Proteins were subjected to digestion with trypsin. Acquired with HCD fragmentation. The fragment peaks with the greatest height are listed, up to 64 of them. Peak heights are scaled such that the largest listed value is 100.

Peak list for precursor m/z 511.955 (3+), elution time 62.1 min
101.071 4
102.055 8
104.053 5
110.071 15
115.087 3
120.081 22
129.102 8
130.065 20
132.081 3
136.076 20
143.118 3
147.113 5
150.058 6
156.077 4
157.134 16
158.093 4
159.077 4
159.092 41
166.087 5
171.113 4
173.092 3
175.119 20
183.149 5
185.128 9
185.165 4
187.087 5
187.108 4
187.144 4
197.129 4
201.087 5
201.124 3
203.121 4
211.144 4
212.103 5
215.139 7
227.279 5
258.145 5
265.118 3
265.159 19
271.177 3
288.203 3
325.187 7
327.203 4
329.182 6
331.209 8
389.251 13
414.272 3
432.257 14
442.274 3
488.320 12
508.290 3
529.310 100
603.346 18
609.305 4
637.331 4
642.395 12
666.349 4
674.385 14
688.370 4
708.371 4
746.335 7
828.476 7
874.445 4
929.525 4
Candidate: LASGLYTWLPTGVR
Reliability: 99%
PTMs: none
Bond coverage: 9 of 13
Observed mass: 1532.843 Da
Assignments: immonium Y = 136.076, int GL-CO = 143.118, a2 = 157.134, y1-NH3 = 158.093, int AS = 159.077, immonium W = 159.092, int GL = 171.113, y1 = 175.119, int LP-CO = 183.149, b2 = 185.128, int LP = 211.144, int SGL = 258.145, int YT = 265.118, y5++ = 265.159, b4 = 329.182, y3 = 331.209, y4 = 432.257, y5 = 529.310, y6 = 642.395, b7-H2O = 688.370, y7 = 828.476, b8-H2O = 874.445, y8 = 929.525
Likely co-fragmented peptide: NPLYEEIADVTIR, charge 3, m/z 511.60; its peaks: b2 = 212.103, y2 = 288.203, b3 = 325.187, y3 = 389.251, y4 = 488.320, y5 = 603.346, y6 = 674.385, b6 = 746.335